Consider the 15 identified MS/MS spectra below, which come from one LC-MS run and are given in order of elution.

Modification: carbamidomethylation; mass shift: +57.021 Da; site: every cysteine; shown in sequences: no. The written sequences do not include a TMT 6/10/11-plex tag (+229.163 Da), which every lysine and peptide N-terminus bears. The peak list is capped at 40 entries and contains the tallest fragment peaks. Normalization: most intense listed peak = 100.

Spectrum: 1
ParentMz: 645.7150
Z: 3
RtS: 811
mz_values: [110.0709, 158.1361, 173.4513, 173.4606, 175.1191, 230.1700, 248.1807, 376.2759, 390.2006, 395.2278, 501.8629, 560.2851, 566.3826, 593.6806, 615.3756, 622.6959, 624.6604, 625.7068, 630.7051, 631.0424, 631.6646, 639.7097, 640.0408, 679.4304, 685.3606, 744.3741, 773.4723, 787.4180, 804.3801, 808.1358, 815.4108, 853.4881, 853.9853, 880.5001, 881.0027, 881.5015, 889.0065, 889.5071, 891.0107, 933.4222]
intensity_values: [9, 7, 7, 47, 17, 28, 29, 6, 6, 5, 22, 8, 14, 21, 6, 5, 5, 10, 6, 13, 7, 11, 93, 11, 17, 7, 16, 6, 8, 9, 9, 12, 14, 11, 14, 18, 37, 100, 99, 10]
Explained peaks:
mz,ion
175.1191,y1 +R
501.8629,y4++ +IKK
566.3826,y5++ +E
679.4304,y7++ +PE
773.4723,y9++ +ST
390.2006,b1 +C
804.3801,b5
933.4222,b6 +E
881.0027,b9++ +IKK
639.7097,precursor-H2O+++
640.0408,precursor-NH3+++
230.1700,tag ion
881.5015,b9++ iso1
Peptide: CSTPEEIKKR (0.98)
PTMs: only the fixed ones | Intensity explained: 34% | From protein: Destrin (DSTN, P60981) | Residues: 23-32

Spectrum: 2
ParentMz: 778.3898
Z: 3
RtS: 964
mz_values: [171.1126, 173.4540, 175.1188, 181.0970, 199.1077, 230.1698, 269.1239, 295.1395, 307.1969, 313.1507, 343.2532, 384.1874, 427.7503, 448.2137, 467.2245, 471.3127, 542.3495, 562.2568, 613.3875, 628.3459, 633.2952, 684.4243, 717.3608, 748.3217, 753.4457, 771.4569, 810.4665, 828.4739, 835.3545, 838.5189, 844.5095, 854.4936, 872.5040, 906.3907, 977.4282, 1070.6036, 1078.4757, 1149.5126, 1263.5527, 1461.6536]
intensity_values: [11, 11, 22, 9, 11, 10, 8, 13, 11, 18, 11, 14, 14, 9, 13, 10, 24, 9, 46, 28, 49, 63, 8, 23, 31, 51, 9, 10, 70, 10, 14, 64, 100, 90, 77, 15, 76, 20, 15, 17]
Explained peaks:
mz,ion
175.1188,y1 +R
448.2137,y4 +TGD
562.2568,y5 +N
633.2952,y6 +A
748.3217,y7 +D
835.3545,y8 +S
906.3907,y9 +A
977.4282,y10 +A
1078.4757,y11 +T
1149.5126,y12 +A
1263.5527,y13 +N
1461.6536,y15 +PT
343.2532,b1 +I
471.3127,b2 +Q
542.3495,b3 +A
613.3875,b4 +A
684.4243,b5 +A
771.4569,b6 +S
872.5040,b7 +T
1070.6036,b9 +PT
753.4457,b6-H2O
854.4936,b7-H2O
844.5095,a7
171.1126,internal TP-CO
181.0970,internal TP-H2O
199.1077,internal TP
295.1395,internal PTN-H2O
313.1507,internal PTN
384.1874,internal PTNA
230.1698,tag ion
Peptide: IQAAASTPTNATAASDANTGDR (0.99)
PTMs: only the fixed ones | Intensity explained: 89% | From protein: Glycogen synthase kinase-3 beta (GSK3B, P49841) | Residues: 384-405

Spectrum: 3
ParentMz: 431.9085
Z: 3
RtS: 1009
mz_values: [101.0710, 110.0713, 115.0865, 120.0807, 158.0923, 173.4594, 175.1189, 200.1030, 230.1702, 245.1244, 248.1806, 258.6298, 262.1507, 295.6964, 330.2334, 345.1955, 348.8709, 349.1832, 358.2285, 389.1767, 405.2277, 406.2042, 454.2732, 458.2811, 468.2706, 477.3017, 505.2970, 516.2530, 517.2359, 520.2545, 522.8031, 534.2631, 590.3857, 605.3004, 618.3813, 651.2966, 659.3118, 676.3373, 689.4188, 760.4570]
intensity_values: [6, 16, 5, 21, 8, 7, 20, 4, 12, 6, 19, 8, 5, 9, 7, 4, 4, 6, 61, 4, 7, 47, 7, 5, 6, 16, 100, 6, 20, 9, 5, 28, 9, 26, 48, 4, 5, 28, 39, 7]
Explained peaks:
mz,ion
175.1189,y1 +R
262.1507,y2 +S
349.1832,y3 +S
406.2042,y4 +G
534.2631,y5 +Q
605.3004,y6 +A
676.3373,y7 +A
358.2285,b1 +Q
505.2970,b2 +F
618.3813,b3 +I
689.4188,b4 +A
760.4570,b5 +A
158.0923,y1-NH3
245.1244,y2-NH3
389.1767,y4-NH3
516.2530,y5-H2O
517.2359,y5-NH3
258.6298,y5-H2O++
659.3118,y7-NH3
330.2334,a1
477.3017,a2
590.3857,a3
200.1030,internal AQ
101.0710,imm(Q)
120.0807,imm(F)
230.1702,tag ion
Peptide: QFIAAQGSSR (0.99)
PTMs: only the fixed ones | Intensity explained: 84% | From protein: Bifunctional glutamate/proline--tRNA ligase (EPRS1, P07814) | Residues: 473-482

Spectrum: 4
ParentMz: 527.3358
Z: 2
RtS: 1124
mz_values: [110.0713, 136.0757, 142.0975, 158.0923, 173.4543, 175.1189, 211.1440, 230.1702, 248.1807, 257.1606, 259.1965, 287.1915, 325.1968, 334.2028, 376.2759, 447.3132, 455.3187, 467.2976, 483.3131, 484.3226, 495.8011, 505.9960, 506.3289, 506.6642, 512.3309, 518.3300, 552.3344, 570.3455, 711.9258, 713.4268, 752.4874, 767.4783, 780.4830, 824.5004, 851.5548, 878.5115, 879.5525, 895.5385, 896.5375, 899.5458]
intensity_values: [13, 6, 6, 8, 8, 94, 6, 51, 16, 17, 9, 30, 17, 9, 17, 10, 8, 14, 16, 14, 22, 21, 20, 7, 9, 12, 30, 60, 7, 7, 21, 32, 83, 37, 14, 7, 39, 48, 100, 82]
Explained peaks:
mz,ion
175.1189,y1 +R
484.3226,y4 +PLV
767.4783,y7 +PVS
287.1915,b1 +G
483.3131,b3 +PV
570.3455,b4 +S
780.4830,b6 +PL
879.5525,b7 +V
158.0923,y1-NH3
257.1606,y2-NH3
467.2976,y4-NH3
552.3344,b4-H2O
259.1965,a1
455.3187,a3
752.4874,a6
851.5548,a7
518.3300,precursor-H2O++
211.1440,internal PL
230.1702,tag ion
Peptide: GPVSPLVR (0.99)
PTMs: only the fixed ones | Intensity explained: 54% | From protein: Zinc finger HIT domain-containing protein 2 (ZNHIT2, Q9UHR6) | Residues: 205-212

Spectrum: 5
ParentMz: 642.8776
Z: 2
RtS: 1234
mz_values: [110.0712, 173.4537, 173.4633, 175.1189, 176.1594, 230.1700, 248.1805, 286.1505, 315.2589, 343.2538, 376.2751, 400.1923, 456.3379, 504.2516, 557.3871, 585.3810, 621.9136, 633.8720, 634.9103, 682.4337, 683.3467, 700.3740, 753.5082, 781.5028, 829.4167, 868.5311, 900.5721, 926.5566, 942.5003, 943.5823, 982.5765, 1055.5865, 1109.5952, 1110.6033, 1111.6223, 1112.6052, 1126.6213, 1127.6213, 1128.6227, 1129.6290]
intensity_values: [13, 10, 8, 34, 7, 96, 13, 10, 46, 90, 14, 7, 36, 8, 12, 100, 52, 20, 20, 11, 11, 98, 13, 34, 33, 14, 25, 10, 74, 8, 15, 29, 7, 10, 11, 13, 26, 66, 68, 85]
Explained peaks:
mz,ion
175.1189,y1 +R
504.2516,y4 +SNQ
700.3740,y6 +PV
829.4167,y7 +E
942.5003,y8 +L
343.2538,b1 +L
456.3379,b2 +L
585.3810,b3 +E
682.4337,b4 +P
781.5028,b5 +V
868.5311,b6 +S
982.5765,b7 +N
286.1505,y2-NH3
400.1923,y3-NH3
683.3467,y6-NH3
315.2589,a1
557.3871,a3
753.5082,a5
633.8720,precursor-H2O++
230.1700,tag ion
Peptide: LLEPVSNQR (0.99)
PTMs: only the fixed ones | Intensity explained: 61% | From protein: Carboxypeptidase A5 (CPA5, Q8WXQ8) | Residues: 336-344

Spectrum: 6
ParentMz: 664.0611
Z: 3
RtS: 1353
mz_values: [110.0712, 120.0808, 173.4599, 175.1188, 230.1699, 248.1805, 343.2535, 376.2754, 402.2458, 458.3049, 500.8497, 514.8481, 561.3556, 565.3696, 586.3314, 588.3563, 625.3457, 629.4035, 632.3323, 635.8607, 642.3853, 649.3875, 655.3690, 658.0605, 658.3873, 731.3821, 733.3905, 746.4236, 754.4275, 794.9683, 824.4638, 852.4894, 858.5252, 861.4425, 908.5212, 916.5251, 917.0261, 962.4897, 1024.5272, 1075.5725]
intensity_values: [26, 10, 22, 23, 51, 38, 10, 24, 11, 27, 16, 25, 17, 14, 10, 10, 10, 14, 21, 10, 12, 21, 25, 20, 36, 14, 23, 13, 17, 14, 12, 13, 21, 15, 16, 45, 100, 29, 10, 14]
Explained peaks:
mz,ion
175.1188,y1 +R
402.2458,y3 +NL
632.3323,y5 +TE
733.3905,y6 +T
861.4425,y7 +Q
962.4897,y8 +T
1075.5725,y9 +L
824.4638,y12++ +KNT
343.2535,b1 +L
458.3049,b4++ +KNT
514.8481,b5++ +L
565.3696,b6++ +T
629.4035,b7++ +Q
794.9683,b10++ +TTE
658.0605,precursor-H2O+++
658.3873,precursor-NH3+++
230.1699,tag ion
Peptide: LKNTLTQTTENLR (0.99)
PTMs: only the fixed ones | Intensity explained: 42% | From protein: Desmoplakin (DSP, P15924) | Residues: 1412-1424

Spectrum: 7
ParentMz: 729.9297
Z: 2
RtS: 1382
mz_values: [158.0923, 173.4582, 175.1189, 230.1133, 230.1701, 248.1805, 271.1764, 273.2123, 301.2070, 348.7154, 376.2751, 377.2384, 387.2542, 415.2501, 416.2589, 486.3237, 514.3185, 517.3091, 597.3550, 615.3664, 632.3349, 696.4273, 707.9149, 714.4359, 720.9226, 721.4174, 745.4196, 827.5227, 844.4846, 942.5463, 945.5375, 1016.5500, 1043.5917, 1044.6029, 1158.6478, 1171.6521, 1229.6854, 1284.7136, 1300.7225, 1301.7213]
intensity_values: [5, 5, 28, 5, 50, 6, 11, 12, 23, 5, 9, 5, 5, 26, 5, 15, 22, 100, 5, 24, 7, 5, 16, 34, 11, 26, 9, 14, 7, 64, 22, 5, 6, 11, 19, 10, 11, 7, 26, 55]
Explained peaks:
mz,ion
175.1189,y1 +R
416.2589,y3 +QI
517.3091,y4 +T
632.3349,y5 +D
745.4196,y6 +L
844.4846,y7 +V
945.5375,y8 +T
1044.6029,y9 +V
1158.6478,y10 +N
301.2070,b1 +A
415.2501,b2 +N
514.3185,b3 +V
615.3664,b4 +T
714.4359,b5 +V
827.5227,b6 +L
942.5463,b7 +D
1043.5917,b8 +T
1171.6521,b9 +Q
158.0923,y1-NH3
271.1764,y2-NH3
597.3550,b4-H2O
696.4273,b5-H2O
273.2123,a1
387.2542,a2
486.3237,a3
720.9226,precursor-H2O++
721.4174,precursor-NH3++
230.1133,internal TQ
230.1701,tag ion
Peptide: ANVTVLDTQIR (0.99)
PTMs: only the fixed ones | Intensity explained: 80% | From protein: Myoferlin (MYOF, Q9NZM1) | Residues: 713-723

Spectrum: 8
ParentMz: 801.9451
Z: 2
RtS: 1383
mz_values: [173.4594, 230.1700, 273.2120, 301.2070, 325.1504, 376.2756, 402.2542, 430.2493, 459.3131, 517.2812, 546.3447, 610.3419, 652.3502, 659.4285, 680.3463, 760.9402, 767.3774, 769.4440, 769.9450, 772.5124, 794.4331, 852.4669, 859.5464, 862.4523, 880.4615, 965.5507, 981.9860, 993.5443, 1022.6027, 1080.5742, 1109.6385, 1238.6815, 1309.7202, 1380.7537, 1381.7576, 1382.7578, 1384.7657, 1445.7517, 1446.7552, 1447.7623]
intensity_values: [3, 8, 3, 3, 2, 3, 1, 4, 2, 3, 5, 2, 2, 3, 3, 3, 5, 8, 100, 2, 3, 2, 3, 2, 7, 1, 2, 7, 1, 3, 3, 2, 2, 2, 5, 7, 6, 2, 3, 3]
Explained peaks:
mz,ion
376.2756,y1 +K
610.3419,y3 +SM(ox)
301.2070,b1 +A
430.2493,b2 +E
517.2812,b3 +S
680.3463,b4 +Y
767.3774,b5 +S
880.4615,b6 +L
993.5443,b7 +I
1080.5742,b8 +S
459.3131,y2-CH4SO
546.3447,y3-CH4SO
659.4285,y4-CH4SO
772.5124,y5-CH4SO
859.5464,y6-CH4SO
1022.6027,y7-CH4SO
1109.6385,y8-CH4SO
1238.6815,y9-CH4SO
862.4523,b6-H2O
273.2120,a1
402.2542,a2
652.3502,a4
852.4669,a6
965.5507,a7
769.9450,precursor-CH4SO++
230.1700,tag ion
Peptide: AESYSLISM(ox)K (0.99)
PTMs: oxidation on M9 | Intensity explained: 78% | From protein: A-kinase anchor protein 3 (AKAP3, O75969) | Residues: 401-410

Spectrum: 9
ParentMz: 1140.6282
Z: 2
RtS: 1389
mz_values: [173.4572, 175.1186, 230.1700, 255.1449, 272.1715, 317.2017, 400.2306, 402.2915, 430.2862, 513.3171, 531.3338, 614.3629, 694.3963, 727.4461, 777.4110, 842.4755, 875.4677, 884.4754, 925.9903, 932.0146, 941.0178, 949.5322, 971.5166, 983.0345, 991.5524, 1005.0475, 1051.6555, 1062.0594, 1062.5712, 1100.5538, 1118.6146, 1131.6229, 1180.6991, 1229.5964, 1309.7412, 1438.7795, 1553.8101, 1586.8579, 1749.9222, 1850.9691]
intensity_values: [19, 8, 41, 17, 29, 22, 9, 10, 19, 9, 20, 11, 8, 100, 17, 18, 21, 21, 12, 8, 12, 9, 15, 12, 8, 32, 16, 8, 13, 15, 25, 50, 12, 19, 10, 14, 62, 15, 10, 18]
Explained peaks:
mz,ion
175.1186,y1 +R
272.1715,y2 +P
400.2306,y3 +Q
513.3171,y4 +L
614.3629,y5 +T
727.4461,y6 +L
842.4755,y7 +D
971.5166,y8 +E
1100.5538,y9 +E
1229.5964,y10 +E
1586.8579,y11 +K
1749.9222,y12 +Y
875.4677,y12++
1850.9691,y13 +T
925.9903,y13++
317.2017,b1 +S
430.2862,b2 +I
531.3338,b3 +T
694.3963,b4 +Y
1051.6555,b5 +K
1180.6991,b6 +E
1309.7412,b7 +E
1438.7795,b8 +E
1553.8101,b9 +D
777.4110,b9++
884.4754,b11++ +LT
941.0178,b12++ +L
1005.0475,b13++ +Q
255.1449,y2-NH3
932.0146,b12-H2O++
402.2915,a2
1131.6229,precursor-H2O++
230.1700,tag ion
Peptide: SITYKEEEDLTLQPR (0.99)
PTMs: only the fixed ones | Intensity explained: 88% | From protein: Ornithine decarboxylase antizyme 3 (OAZ3, Q9UMX2) | Residues: 56-70

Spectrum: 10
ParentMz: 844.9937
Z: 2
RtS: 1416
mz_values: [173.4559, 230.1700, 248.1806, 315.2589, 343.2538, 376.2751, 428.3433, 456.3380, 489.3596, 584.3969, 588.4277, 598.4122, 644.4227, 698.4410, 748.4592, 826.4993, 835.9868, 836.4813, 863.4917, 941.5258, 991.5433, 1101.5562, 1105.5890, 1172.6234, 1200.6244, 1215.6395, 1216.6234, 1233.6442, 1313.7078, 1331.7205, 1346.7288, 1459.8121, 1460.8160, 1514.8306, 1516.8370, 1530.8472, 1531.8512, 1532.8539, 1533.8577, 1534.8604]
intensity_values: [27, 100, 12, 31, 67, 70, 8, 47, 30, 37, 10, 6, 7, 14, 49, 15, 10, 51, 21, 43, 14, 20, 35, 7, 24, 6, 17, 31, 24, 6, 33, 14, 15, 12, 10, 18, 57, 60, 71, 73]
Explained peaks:
mz,ion
376.2751,y1 +K
489.3596,y2 +L
588.4277,y3 +V
748.4592,y4 +C
863.4917,y5 +D
991.5433,y6 +Q
1105.5890,y7 +N
1233.6442,y8 +Q
1346.7288,y9 +I
343.2538,b1 +L
456.3380,b2 +I
584.3969,b3 +Q
698.4410,b4 +N
826.4993,b5 +Q
941.5258,b6 +D
1101.5562,b7 +C
1200.6244,b8 +V
1313.7078,b9 +L
1215.6395,y8-H2O
1216.6234,y8-NH3
315.2589,a1
428.3433,a2
1172.6234,a8
835.9868,precursor-H2O++
836.4813,precursor-NH3++
230.1700,tag ion
Peptide: LIQNQDCVLK (0.99)
PTMs: only the fixed ones | Intensity explained: 68% | From protein: Coiled-coil domain-containing protein 136 (CCDC136, Q96JN2) | Residues: 628-637

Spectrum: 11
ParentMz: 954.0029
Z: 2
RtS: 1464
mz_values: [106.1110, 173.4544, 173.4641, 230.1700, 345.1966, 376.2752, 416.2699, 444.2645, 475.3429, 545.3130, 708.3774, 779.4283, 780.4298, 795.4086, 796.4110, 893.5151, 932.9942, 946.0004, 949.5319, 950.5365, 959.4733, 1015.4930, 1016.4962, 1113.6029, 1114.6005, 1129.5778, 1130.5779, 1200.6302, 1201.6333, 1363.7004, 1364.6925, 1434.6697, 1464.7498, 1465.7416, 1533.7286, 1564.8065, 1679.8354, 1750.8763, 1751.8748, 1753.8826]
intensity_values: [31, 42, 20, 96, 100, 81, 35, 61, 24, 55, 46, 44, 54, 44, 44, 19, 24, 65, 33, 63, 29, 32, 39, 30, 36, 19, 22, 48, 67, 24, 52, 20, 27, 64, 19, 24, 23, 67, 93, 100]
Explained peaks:
mz,ion
376.2752,y1 +K
475.3429,y2 +V
779.4283,y5 +GSC
949.5319,y7 +GL
345.1966,b1 +D
444.2645,b2 +V
545.3130,b3 +T
708.3774,b4 +Y
795.4086,b5 +S
1015.4930,b7 +YG
416.2699,a2
230.1700,tag ion
796.4110,b5 iso1
1016.4962,b7 iso1
Peptide: DVTYSYGLGSCVK (0.99)
PTMs: only the fixed ones | Intensity explained: 40% | From protein: Outer dense fiber protein 1 (ODF1, Q14990) | Residues: 185-197

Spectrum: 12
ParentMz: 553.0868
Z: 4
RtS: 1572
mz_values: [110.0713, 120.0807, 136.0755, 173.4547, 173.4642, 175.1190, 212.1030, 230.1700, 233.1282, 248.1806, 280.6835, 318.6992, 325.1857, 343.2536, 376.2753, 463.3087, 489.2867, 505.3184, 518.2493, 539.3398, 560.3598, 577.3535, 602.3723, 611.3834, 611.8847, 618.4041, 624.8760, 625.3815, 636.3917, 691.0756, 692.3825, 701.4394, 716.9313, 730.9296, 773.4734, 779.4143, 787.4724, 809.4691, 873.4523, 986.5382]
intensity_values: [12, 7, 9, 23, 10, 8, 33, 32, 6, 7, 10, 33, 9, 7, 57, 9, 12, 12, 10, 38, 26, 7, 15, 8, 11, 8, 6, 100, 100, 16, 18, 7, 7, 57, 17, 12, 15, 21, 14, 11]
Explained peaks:
mz,ion
376.2753,y1 +K
539.3398,y2 +Y
636.3917,y3 +P
318.6992,y3++
343.2536,b1 +I
577.3535,b3 +YA
692.3825,b4 +D
779.4143,b5 +S
625.3815,b7++ +LK
730.9296,b9++ +PN
787.4724,b10++ +I
212.1030,internal PN
325.1857,internal PNI
136.0755,imm(Y)
230.1700,tag ion
Peptide: IYADSLKPNIPYK (0.99)
PTMs: only the fixed ones | Intensity explained: 64% | From protein: Afadin (AFDN, P55196) | Residues: 252-264

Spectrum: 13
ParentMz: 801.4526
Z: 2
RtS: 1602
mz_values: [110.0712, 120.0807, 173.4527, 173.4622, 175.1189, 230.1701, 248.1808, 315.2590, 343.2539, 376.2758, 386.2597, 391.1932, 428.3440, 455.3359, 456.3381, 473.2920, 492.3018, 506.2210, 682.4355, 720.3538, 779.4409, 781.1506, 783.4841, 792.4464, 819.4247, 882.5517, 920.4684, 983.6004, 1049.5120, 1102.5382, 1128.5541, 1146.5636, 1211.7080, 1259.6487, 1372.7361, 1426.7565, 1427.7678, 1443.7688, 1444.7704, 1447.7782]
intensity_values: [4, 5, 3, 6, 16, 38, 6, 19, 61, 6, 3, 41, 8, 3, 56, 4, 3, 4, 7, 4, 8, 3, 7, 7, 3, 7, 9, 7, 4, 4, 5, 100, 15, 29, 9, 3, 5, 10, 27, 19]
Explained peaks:
mz,ion
175.1189,y1 +R
391.1932,y3 +SE
506.2210,y4 +D
720.3538,y6 +TI
819.4247,y7 +V
920.4684,y8 +T
1049.5120,y9 +E
1146.5636,y10 +P
1259.6487,y11 +L
343.2539,b1 +L
456.3381,b2 +L
682.4355,b4 +PE
783.4841,b5 +T
882.5517,b6 +V
983.6004,b7 +T
1211.7080,b9 +ID
1128.5541,y10-H2O
315.2590,a1
428.3440,a2
792.4464,precursor-H2O++
230.1701,tag ion
Peptide: LLPETVTIDSER (0.99)
PTMs: only the fixed ones | Intensity explained: 77% | From protein: Protein Njmu-R1 (C17orf75, Q9HAS0) | Residues: 134-145

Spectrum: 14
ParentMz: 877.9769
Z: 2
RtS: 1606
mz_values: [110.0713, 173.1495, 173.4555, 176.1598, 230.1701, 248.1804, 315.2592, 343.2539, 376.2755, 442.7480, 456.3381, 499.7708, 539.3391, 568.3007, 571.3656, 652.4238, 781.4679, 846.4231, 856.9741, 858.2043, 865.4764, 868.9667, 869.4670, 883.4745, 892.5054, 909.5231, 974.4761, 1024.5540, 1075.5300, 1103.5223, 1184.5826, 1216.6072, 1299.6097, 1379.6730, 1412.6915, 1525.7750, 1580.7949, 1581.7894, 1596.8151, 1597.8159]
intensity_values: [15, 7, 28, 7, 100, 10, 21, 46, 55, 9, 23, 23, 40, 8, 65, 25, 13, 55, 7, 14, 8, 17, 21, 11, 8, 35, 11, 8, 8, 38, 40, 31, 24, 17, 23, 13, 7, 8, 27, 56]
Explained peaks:
mz,ion
376.2755,y1 +K
539.3391,y2 +Y
652.4238,y3 +L
781.4679,y4 +E
909.5231,y5 +Q
1024.5540,y6 +D
1184.5826,y7 +C
1299.6097,y8 +D
1412.6915,y9 +L
343.2539,b1 +L
456.3381,b2 +L
571.3656,b3 +D
846.4231,b5 +CD
974.4761,b6 +Q
1103.5223,b7 +E
1216.6072,b8 +L
1379.6730,b9 +Y
892.5054,y5-NH3
315.2592,a1
1075.5300,a7
868.9667,precursor-H2O++
869.4670,precursor-NH3++
230.1701,tag ion
Peptide: LLDCDQELYK (0.99)
PTMs: only the fixed ones | Intensity explained: 74% | From protein: G protein-coupled receptor kinase 3 (GRK3, P35626) | Residues: 498-507

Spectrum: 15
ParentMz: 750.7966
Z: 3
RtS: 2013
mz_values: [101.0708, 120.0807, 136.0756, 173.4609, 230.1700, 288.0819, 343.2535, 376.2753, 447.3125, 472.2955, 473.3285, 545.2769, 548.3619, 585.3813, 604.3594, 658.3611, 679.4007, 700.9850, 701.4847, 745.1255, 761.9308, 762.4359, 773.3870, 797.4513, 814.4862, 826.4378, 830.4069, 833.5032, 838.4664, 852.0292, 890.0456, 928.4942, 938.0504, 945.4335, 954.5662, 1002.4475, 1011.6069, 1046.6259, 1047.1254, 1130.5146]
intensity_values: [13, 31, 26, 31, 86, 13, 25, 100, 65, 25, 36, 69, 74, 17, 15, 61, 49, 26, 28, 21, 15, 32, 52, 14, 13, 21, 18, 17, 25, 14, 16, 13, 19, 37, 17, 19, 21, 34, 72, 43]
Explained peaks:
mz,ion
376.2753,y1 +K
833.5032,y11++
890.0456,y12++ +I
954.5662,y13++ +E
343.2535,b1 +I
472.2955,b2 +E
585.3813,b3 +I
814.4862,b5 +QT
852.0292,b11++
938.0504,b13++ +GD
797.4513,b5-NH3
745.1255,precursor-NH3+++
101.0708,imm(Q)
120.0807,imm(F)
230.1700,tag ion
Peptide: IEIQTLTGLFKGDK (0.90)
PTMs: only the fixed ones | Intensity explained: 32% | From protein: Caspase-6 (CASP6, P55212) | Residues: 134-147

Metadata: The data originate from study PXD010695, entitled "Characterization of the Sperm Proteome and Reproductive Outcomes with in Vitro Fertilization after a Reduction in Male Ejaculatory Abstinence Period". The sample was sourced from Homo sapiens. Sample conditions: material: sperm from semen; clinical group: normal. The peptides result from digestion with trypsin. Precursors were fragmented using HCD; instrument: Orbitrap Fusion.